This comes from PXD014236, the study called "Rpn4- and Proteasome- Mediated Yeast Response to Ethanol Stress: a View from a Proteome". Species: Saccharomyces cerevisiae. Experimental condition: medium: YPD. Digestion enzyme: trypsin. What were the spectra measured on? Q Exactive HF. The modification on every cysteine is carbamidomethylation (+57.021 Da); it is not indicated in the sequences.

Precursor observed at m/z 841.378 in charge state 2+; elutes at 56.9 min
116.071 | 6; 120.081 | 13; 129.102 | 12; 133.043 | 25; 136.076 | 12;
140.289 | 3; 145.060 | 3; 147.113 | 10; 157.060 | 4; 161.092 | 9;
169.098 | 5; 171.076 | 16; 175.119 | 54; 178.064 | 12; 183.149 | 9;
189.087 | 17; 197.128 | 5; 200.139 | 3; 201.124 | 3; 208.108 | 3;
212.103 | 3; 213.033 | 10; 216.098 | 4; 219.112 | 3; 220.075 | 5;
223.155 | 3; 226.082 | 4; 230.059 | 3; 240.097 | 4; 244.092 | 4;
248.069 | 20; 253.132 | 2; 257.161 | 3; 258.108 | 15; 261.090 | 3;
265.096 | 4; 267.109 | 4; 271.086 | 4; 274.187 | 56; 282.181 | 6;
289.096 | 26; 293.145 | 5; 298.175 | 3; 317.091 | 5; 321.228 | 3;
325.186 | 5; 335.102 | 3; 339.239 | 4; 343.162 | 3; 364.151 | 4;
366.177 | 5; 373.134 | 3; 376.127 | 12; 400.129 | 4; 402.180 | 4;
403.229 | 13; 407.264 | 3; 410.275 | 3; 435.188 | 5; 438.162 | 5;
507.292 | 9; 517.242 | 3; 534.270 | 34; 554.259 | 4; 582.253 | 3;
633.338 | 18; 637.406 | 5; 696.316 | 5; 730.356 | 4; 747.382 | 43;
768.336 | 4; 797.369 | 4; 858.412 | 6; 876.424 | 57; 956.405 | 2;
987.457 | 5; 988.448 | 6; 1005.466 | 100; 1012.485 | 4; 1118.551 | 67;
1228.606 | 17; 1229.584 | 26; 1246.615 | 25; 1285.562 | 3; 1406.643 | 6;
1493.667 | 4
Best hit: TSSCQLEENVMEVR
Est. probability: 0.99
Mods: only the fixed ones
Molecular formula: C66H112N20O27S2
Matched intensity: 75%
Bonds covered: 12 of 13
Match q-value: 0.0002
Observed mass: 1680.741 Da
Peptide ends: one end was not made by the enzyme
Stretches of unproven order: T1-S2
Fragment matches: [(175.12, "y1"), (274.19, "y2"), (403.23, "y3"), (534.27, "y4"), (633.34, "y5"), (747.38, "y6"), (876.42, "y7"), (1005.47, "y8"), (1118.55, "y9"), (1246.62, "y10"), (1406.64, "y11"), (1493.67, "y12"), (189.09, "b2"), (257.16, "y2-NH3"), (517.24, "y4-NH3"), (730.36, "y6-NH3"), (858.41, "y7-H2O"), (987.46, "y8-H2O"), (988.45, "y8-NH3"), (1228.61, "y10-H2O"), (1229.58, "y10-NH3"), (171.08, "b2-H2O"), (258.11, "b3-H2O"), (161.09, "a2"), (216.10, "internal-EN-CO"), (220.08, "internal-SC-CO"), (226.08, "internal-EN-H2O"), (230.06, "internal-SC-H2O"), (244.09, "internal-EN"), (248.07, "internal-SC"), (261.09, "internal-ME"), (289.10, "internal-CQ"), (317.09, "internal-SSC-H2O"), (335.10, "internal-SSC"), (343.16, "internal-ENV"), (373.13, "internal-EEN"), (376.13, "internal-SCQ"), (402.18, "internal-CQL"), (133.04, "imm. C(cam)")]